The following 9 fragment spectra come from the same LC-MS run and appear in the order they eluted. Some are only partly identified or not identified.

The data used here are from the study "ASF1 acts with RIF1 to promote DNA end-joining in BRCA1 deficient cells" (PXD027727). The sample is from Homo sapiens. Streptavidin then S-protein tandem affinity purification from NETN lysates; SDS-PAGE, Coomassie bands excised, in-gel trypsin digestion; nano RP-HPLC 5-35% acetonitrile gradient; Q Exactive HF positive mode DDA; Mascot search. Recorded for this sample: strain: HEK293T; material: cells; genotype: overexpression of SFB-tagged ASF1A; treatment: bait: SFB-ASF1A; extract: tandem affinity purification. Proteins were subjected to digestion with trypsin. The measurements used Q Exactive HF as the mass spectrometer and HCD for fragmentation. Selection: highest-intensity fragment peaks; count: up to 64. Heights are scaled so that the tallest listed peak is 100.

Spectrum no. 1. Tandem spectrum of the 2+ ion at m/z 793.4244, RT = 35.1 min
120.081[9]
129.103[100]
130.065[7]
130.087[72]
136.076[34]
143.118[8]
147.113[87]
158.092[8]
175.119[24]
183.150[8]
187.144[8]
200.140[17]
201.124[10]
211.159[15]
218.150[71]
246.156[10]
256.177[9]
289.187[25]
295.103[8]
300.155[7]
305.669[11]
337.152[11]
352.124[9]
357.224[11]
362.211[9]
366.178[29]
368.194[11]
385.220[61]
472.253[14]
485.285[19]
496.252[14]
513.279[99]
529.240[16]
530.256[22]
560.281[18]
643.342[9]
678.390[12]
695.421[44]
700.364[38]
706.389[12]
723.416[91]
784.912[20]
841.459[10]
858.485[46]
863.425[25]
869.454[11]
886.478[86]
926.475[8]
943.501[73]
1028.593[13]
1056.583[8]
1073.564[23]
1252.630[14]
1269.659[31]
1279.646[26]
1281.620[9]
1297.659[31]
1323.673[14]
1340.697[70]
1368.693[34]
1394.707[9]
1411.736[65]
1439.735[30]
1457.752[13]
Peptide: RVEQPLYGLD(-18.01)GSAAK
Certainty: 55%
Other candidates: RVEQPLYGLDGS(-18.01)AAK, probability 30%
Matched peaks, taking the likeliest candidate:
120.081[9] (none)
129.103[100] (y1-18)
130.065[7] (none)
130.087[72] (y1-17)
136.076[34] (immonium Y)
143.118[8] (none)
147.113[87] (y1)
158.092[8] (none)
175.119[24] (none)
183.150[8] (none)
187.144[8] (none)
200.140[17] (y2-18)
201.124[10] (y2-17)
211.159[15] (none)
218.150[71] (y2)
246.156[10] (none)
256.177[9] (b2)
289.187[25] (y3)
295.103[8] (none)
300.155[7] (none)
305.669[11] (none)
337.152[11] (none)
352.124[9] (none)
357.224[11] (a3)
362.211[9] (none)
366.178[29] (none)
368.194[11] (b3-17)
385.220[61] (b3)
472.253[14] (b8(2+))
485.285[19] (a4)
496.252[14] (b4-17)
513.279[99] (b4)
529.240[16] (none)
530.256[22] (y6)
560.281[18] (none)
643.342[9] (y7)
678.390[12] (none)
695.421[44] (a6)
700.364[38] (y8)
706.389[12] (b6-17)
723.416[91] (b6)
784.912[20] (parent-17(2+))
841.459[10] (none)
858.485[46] (a7)
863.425[25] (y9)
869.454[11] (b7-17)
886.478[86] (b7)
926.475[8] (b8-17)
943.501[73] (b8)
1028.593[13] (a9)
1056.583[8] (b9)
1073.564[23] (y11)
1252.630[14] (none)
1269.659[31] (a12)
1279.646[26] (b12-18)
1281.620[9] (none)
1297.659[31] (b12)
1323.673[14] (none)
1340.697[70] (a13)
1368.693[34] (b13)
1394.707[9] (none)
1411.736[65] (y14-18)
1439.735[30] (b14)
1457.752[13] (none)

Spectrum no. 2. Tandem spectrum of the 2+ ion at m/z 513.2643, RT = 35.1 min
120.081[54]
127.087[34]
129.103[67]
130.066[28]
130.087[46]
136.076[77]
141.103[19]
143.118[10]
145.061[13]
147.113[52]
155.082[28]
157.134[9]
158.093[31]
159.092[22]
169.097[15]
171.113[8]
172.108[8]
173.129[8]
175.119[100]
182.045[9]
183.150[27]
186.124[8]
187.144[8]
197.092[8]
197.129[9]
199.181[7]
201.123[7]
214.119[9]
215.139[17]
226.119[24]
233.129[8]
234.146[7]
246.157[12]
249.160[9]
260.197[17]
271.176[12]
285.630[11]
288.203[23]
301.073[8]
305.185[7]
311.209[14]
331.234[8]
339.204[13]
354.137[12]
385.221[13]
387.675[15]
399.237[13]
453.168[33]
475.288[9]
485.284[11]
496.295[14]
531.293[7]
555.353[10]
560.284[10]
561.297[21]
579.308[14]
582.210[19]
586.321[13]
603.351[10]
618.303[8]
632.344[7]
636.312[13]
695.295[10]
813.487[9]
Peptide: SGNVAELALK with an aluminium ion in place of three protons (+23.958 Da); the site is not settled
Certainty: 90%
Other candidates: none
Matched peaks:
120.081[54] (none)
127.087[34] (none)
129.103[67] (y1-18)
130.066[28] (none)
130.087[46] (y1-17)
136.076[77] (none)
141.103[19] (none)
143.118[10] (none)
145.061[13] (b2)
147.113[52] (y1)
155.082[28] (none)
157.134[9] (none)
158.093[31] (none)
159.092[22] (none)
169.097[15] (none)
171.113[8] (none)
172.108[8] (none)
173.129[8] (none)
175.119[100] (none)
182.045[9] (none)
183.150[27] (none)
186.124[8] (none)
187.144[8] (none)
197.092[8] (none)
197.129[9] (none)
199.181[7] (none)
201.123[7] (none)
214.119[9] (none)
215.139[17] (none)
226.119[24] (none)
233.129[8] (none)
234.146[7] (none)
246.157[12] (none)
249.160[9] (none)
260.197[17] (y2)
271.176[12] (none)
285.630[11] (none)
288.203[23] (none)
301.073[8] (none)
305.185[7] (none)
311.209[14] (none)
331.234[8] (y3)
339.204[13] (none)
354.137[12] (none)
385.221[13] (none)
387.675[15] (none)
399.237[13] (none)
453.168[33] (none)
475.288[9] (none)
485.284[11] (none)
496.295[14] (none)
531.293[7] (none)
555.353[10] (none)
560.284[10] (none)
561.297[21] (none)
579.308[14] (y5-18)
582.210[19] (b6)
586.321[13] (none)
603.351[10] (none)
618.303[8] (none)
632.344[7] (none)
636.312[13] (none)
695.295[10] (b7)
813.487[9] (none)

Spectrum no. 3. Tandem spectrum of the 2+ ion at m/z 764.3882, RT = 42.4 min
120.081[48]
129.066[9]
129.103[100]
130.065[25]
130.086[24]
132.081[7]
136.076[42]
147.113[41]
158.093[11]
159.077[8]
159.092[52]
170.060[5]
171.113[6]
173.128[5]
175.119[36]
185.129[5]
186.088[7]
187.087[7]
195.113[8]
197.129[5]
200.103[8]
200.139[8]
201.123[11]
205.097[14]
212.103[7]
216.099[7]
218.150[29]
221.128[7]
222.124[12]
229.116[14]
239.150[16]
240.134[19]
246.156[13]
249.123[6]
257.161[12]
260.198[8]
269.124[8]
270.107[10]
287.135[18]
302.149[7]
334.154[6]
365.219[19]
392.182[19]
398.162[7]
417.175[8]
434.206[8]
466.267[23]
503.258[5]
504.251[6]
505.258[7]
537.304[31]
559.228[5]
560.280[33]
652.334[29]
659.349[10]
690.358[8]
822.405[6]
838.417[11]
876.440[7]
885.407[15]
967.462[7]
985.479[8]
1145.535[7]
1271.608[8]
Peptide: KQSAQFWN(+0.98)ATFAK
Certainty: 99%
Other candidates: none
Matched peaks:
120.081[48] (immonium F)
129.066[9] (none)
129.103[100] (y1-18)
130.065[25] (none)
130.086[24] (y1-17)
132.081[7] (none)
136.076[42] (none)
147.113[41] (y1)
158.093[11] (none)
159.077[8] (internal SA)
159.092[52] (immonium W)
170.060[5] (none)
171.113[6] (none)
173.128[5] (none)
175.119[36] (none)
185.129[5] (none)
186.088[7] (none)
187.087[7] (none)
195.113[8] (none)
197.129[5] (none)
200.103[8] (internal AQ)
200.139[8] (y2-18)
201.123[11] (y2-17)
205.097[14] (none)
212.103[7] (none)
216.099[7] (internal QS)
218.150[29] (y2)
221.128[7] (internal TF-28)
222.124[12] (none)
229.116[14] (none)
239.150[16] (b2-18)
240.134[19] (b2-17)
246.156[13] (none)
249.123[6] (internal TF)
257.161[12] (b2)
260.198[8] (none)
269.124[8] (internal QSA-18)
270.107[10] (none)
287.135[18] (internal QSA)
302.149[7] (none)
334.154[6] (internal FW)
365.219[19] (y3)
392.182[19] (none)
398.162[7] (none)
417.175[8] (none)
434.206[8] (internal SAQF)
466.267[23] (y4)
503.258[5] (none)
504.251[6] (none)
505.258[7] (none)
537.304[31] (y5)
559.228[5] (none)
560.280[33] (none)
652.334[29] (y6)
659.349[10] (none)
690.358[8] (b6)
822.405[6] (none)
838.417[11] (y7)
876.440[7] (b7)
885.407[15] (none)
967.462[7] (y8-18)
985.479[8] (y8)
1145.535[7] (b10-18)
1271.608[8] (y11)

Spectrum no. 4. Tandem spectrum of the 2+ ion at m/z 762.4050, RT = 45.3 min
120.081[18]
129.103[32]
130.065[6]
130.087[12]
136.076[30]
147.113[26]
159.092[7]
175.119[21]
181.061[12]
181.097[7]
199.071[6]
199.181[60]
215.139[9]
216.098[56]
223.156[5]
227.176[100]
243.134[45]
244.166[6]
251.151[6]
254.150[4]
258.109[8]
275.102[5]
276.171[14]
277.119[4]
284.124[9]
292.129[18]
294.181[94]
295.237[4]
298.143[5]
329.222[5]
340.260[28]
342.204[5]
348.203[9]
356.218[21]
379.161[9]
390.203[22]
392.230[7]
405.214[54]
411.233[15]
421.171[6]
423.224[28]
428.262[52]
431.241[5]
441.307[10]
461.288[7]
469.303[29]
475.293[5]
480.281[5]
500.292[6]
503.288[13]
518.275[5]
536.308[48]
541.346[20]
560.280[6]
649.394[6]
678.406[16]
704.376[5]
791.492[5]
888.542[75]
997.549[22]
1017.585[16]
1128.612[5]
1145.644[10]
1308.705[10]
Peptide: SQYQEPLHLPGVR
Certainty: 99%
Other candidates: none
Matched peaks:
120.081[18] (none)
129.103[32] (none)
130.065[6] (none)
130.087[12] (none)
136.076[30] (immonium Y)
147.113[26] (none)
159.092[7] (none)
175.119[21] (y1)
181.061[12] (none)
181.097[7] (none)
199.071[6] (b2-17)
199.181[60] (none)
215.139[9] (none)
216.098[56] (b2)
223.156[5] (none)
227.176[100] (none)
243.134[45] (none)
244.166[6] (none)
251.151[6] (none)
254.150[4] (internal PGV)
258.109[8] (none)
275.102[5] (none)
276.171[14] (none)
277.119[4] (none)
284.124[9] (none)
292.129[18] (none)
294.181[94] (none)
295.237[4] (none)
298.143[5] (none)
329.222[5] (none)
340.260[28] (none)
342.204[5] (none)
348.203[9] (internal PLH)
356.218[21] (none)
379.161[9] (b3)
390.203[22] (none)
392.230[7] (none)
405.214[54] (none)
411.233[15] (y4-17)
421.171[6] (internal YQE)
423.224[28] (none)
428.262[52] (y4)
431.241[5] (none)
441.307[10] (none)
461.288[7] (internal PLHL)
469.303[29] (none)
475.293[5] (none)
480.281[5] (none)
500.292[6] (y9-18(2+))
503.288[13] (none)
518.275[5] (none)
536.308[48] (none)
541.346[20] (y5)
560.280[6] (none)
649.394[6] (none)
678.406[16] (y6)
704.376[5] (none)
791.492[5] (y7)
888.542[75] (y8)
997.549[22] (none)
1017.585[16] (y9)
1128.612[5] (y10-17)
1145.644[10] (y10)
1308.705[10] (y11)

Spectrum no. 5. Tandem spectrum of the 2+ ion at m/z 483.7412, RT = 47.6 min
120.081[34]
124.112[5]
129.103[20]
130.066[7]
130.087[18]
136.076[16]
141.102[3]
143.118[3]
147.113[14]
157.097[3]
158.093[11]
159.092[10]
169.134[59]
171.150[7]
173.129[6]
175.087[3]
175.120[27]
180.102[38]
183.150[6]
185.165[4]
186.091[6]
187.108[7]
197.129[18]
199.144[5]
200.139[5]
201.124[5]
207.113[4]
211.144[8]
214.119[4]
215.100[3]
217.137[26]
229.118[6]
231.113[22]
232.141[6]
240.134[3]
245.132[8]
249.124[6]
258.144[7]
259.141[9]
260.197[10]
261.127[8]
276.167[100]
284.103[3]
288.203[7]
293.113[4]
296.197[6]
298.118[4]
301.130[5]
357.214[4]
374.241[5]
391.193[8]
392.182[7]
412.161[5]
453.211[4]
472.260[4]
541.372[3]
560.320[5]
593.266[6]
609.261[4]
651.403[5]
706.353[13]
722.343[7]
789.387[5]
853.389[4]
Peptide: LMIW(+31.99)DTR
Certainty: 90%
Other candidates: none
Matched peaks:
120.081[34] (none)
124.112[5] (none)
129.103[20] (none)
130.066[7] (none)
130.087[18] (none)
136.076[16] (none)
141.102[3] (none)
143.118[3] (none)
147.113[14] (none)
157.097[3] (none)
158.093[11] (y1-17)
159.092[10] (immonium W)
169.134[59] (none)
171.150[7] (none)
173.129[6] (none)
175.087[3] (none)
175.120[27] (y1)
180.102[38] (none)
183.150[6] (none)
185.165[4] (none)
186.091[6] (none)
187.108[7] (none)
197.129[18] (none)
199.144[5] (none)
200.139[5] (none)
201.124[5] (none)
207.113[4] (none)
211.144[8] (none)
214.119[4] (none)
215.100[3] (none)
217.137[26] (a2)
229.118[6] (none)
231.113[22] (none)
232.141[6] (none)
240.134[3] (none)
245.132[8] (b2)
249.124[6] (none)
258.144[7] (none)
259.141[9] (y2-17)
260.197[10] (none)
261.127[8] (none)
276.167[100] (y2)
284.103[3] (none)
288.203[7] (none)
293.113[4] (none)
296.197[6] (none)
298.118[4] (none)
301.130[5] (none)
357.214[4] (none)
374.241[5] (none)
391.193[8] (y3)
392.182[7] (none)
412.161[5] (none)
453.211[4] (none)
472.260[4] (none)
541.372[3] (none)
560.320[5] (none)
593.266[6] (none)
609.261[4] (y4)
651.403[5] (none)
706.353[13] (none)
722.343[7] (y5)
789.387[5] (none)
853.389[4] (y6)

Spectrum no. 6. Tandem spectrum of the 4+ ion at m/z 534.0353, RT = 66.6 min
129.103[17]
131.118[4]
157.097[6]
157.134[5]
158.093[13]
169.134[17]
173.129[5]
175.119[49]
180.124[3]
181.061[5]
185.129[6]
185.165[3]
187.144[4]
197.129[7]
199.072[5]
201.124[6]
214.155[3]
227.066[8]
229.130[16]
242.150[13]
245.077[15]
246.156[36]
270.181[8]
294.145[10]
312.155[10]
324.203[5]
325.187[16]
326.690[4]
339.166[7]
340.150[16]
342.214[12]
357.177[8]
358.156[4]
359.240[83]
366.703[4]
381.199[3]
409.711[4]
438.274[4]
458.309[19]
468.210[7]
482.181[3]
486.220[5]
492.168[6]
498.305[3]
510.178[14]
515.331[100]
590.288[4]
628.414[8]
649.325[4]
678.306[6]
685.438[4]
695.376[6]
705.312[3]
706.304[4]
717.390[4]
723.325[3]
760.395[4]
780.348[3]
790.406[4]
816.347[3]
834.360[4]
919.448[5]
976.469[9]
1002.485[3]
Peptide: not identified

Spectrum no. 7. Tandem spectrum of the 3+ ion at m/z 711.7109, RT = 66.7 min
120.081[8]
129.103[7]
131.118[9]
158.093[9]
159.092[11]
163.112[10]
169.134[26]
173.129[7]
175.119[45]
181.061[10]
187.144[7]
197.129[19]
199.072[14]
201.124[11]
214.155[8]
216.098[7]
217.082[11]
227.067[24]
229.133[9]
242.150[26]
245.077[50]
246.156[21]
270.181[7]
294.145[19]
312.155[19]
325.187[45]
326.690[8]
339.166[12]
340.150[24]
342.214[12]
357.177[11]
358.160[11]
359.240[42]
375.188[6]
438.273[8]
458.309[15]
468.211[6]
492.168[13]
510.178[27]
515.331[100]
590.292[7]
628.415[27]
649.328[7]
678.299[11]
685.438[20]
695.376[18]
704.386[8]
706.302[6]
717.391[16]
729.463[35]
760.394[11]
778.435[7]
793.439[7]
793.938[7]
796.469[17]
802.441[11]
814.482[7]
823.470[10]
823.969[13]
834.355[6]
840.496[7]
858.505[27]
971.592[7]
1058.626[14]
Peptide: no reliable match

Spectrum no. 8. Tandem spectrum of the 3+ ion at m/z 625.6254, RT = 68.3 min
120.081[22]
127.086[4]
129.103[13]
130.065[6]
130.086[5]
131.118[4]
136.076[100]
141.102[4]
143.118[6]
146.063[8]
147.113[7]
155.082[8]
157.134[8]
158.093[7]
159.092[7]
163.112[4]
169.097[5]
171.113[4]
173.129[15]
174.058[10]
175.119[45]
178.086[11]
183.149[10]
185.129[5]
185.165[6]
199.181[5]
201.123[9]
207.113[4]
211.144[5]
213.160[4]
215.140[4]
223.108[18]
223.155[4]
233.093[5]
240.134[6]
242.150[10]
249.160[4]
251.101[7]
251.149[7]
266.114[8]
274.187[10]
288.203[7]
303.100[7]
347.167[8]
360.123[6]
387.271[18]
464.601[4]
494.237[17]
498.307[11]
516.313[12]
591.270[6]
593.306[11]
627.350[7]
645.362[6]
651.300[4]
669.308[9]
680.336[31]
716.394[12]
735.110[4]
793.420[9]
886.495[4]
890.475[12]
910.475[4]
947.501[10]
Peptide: unidentified

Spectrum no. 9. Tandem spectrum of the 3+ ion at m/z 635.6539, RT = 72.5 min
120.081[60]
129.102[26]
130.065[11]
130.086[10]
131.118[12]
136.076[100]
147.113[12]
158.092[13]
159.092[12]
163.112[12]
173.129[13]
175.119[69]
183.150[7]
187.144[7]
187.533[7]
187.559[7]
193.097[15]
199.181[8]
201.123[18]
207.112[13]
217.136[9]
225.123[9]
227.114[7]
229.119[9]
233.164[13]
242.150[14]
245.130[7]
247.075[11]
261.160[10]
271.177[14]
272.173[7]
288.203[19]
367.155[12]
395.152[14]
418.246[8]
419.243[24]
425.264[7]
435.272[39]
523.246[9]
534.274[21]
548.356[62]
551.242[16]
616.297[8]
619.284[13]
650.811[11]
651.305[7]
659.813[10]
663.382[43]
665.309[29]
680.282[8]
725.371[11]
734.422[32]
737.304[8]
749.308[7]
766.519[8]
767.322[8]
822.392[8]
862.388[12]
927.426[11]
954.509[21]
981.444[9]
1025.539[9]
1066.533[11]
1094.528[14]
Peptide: IQEGVESLAGYADIFLR with an aluminium ion in place of three protons (+23.958 Da) (unlocalised)
Certainty: 90%
Other candidates: none
Matched peaks:
120.081[60] (immonium F)
129.102[26] (none)
130.065[11] (none)
130.086[10] (none)
131.118[12] (none)
136.076[100] (immonium Y)
147.113[12] (none)
158.092[13] (y1-17)
159.092[12] (none)
163.112[12] (none)
173.129[13] (internal SL-28)
175.119[69] (y1)
183.150[7] (none)
187.144[7] (none)
187.533[7] (none)
187.559[7] (none)
193.097[15] (none)
199.181[8] (none)
201.123[18] (internal SL)
207.112[13] (none)
217.136[9] (none)
225.123[9] (b2-17)
227.114[7] (none)
229.119[9] (internal VE)
233.164[13] (internal IF-28)
242.150[14] (b2)
245.130[7] (none)
247.075[11] (none)
261.160[10] (internal IF)
271.177[14] (y2-17)
272.173[7] (none)
288.203[19] (y2)
367.155[12] (a3)
395.152[14] (b3)
418.246[8] (y3-17)
419.243[24] (none)
425.264[7] (none)
435.272[39] (y3)
523.246[9] (a5)
534.274[21] (none)
548.356[62] (y4)
551.242[16] (b5)
616.297[8] (none)
619.284[13] (none)
650.811[11] (none)
651.305[7] (none)
659.813[10] (none)
663.382[43] (y5)
665.309[29] (none)
680.282[8] (b6)
725.371[11] (none)
734.422[32] (y6)
737.304[8] (none)
749.308[7] (b7-18)
766.519[8] (none)
767.322[8] (b7)
822.392[8] (none)
862.388[12] (b8-18)
927.426[11] (none)
954.509[21] (y8)
981.444[9] (none)
1025.539[9] (y9)
1066.533[11] (none)
1094.528[14] (none)